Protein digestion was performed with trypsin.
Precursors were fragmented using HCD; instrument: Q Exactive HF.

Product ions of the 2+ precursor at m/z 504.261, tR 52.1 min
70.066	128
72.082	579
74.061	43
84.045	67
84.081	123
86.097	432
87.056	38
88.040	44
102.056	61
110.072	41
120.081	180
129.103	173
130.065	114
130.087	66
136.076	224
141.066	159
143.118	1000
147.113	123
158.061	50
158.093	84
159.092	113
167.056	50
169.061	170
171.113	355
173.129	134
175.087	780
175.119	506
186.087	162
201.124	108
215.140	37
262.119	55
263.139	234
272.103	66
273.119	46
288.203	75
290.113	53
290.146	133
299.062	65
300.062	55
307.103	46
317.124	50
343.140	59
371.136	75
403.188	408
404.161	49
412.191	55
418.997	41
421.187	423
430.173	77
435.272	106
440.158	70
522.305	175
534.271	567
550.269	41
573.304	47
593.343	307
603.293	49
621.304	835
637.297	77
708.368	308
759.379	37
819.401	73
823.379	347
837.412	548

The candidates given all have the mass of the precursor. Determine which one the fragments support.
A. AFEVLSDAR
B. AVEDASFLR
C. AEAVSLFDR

AVEDASFLR, listed as B. For the b and y ions, the match counts are 1 for A, 8 for B and 2 for C.

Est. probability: 99%
Labelled peaks: {"143.118": "a(2)", "72.082": "immonium V", "837.412": "y(7)", "175.119": "y(1)", "86.097": "immonium L/I", "171.113": "b(2)", "708.368": "y(6)", "593.343": "y(5)", "120.081": "immonium F", "522.305": "y(4)", "435.272": "y(3)", "158.093": "y(1)-NH3", "288.203": "y(2)", "819.401": "y(7)-H2O", "84.045": "immonium E-H2O", "102.056": "immonium E", "88.040": "immonium D"}